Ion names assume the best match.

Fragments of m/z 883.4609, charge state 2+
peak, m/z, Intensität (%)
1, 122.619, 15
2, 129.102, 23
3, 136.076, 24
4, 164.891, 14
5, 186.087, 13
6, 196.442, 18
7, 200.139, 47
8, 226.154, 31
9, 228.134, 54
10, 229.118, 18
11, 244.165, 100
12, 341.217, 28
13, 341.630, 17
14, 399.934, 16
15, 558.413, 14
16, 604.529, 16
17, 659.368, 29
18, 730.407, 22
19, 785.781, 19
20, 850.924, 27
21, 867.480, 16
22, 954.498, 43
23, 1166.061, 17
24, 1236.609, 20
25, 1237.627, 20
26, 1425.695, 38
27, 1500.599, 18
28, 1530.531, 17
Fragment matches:
  129.10 y1-H2O
  200.14 a2
  226.15 y2-H2O
  228.13 b2
  229.12 internal LD
  244.17 y2
  341.22 b3
  659.37 y6
  730.41 y7
  954.50 y9
  1425.70 y13
Peptide: NLLDENLSHALSQSPK 90%
Intensity explained: 59% | Source protein: Desmoplakin b (LOC115591463, A0A671W225) | Measured neutral mass: 1764.907 Da

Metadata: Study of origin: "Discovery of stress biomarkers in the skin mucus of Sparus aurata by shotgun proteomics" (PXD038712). The sample analysed here came from Sparus aurata. Sample details: material: skin mucus; treatment: hypoxia. Proteins were digested with trypsin. Acquisition was done on Q Exactive.